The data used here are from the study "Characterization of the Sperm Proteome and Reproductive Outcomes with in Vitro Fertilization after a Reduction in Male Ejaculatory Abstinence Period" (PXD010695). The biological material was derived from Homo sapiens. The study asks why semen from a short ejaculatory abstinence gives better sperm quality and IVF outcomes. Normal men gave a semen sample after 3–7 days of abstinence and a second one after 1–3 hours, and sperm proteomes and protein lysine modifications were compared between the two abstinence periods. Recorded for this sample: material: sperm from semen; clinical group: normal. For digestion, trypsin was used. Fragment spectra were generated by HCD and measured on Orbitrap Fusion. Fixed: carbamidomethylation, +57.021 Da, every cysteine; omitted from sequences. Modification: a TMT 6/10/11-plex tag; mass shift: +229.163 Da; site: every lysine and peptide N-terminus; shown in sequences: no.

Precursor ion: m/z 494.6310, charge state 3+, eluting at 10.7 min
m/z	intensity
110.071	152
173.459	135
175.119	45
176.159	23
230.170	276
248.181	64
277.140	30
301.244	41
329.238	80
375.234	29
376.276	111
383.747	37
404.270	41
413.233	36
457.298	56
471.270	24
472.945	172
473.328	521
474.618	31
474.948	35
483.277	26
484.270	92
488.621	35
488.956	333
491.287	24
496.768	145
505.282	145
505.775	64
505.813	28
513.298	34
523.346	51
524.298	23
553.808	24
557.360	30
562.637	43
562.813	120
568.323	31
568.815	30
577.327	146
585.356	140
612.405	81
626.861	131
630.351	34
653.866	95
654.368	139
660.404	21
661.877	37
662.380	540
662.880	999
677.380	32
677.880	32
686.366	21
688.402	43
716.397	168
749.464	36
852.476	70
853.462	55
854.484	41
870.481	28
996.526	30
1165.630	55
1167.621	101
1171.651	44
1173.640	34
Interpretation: VQQMHRPK (prob. 0.99)
Elemental formula: C59[13C]8H114N18[15N]2O15S
Precursor error: +0.6 ppm
Bond coverage: 7 of 7
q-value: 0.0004
Organism: Homo sapiens
Precursor neutral mass: 1480.871 Da
Residues whose order the peaks leave open: none
Ion assignments: 110.071 imm. H, 230.170 cleaved tag, 301.244 a1, 329.238 b1, 375.234 y4-NH3++, 376.276 y1, 383.747 y4++, 457.298 b2, 473.328 y2, 488.956 precursor-NH3+++, 496.768 b6-NH3++, 505.282 b6++, 513.298 y6++, 553.808 b7++, 557.360 a3, 568.815 y7-NH3++, 577.327 y7++, 585.356 b3, 612.405 y3-NH3, 688.402 a4, 716.397 b4, 749.464 y4-NH3, 853.462 b5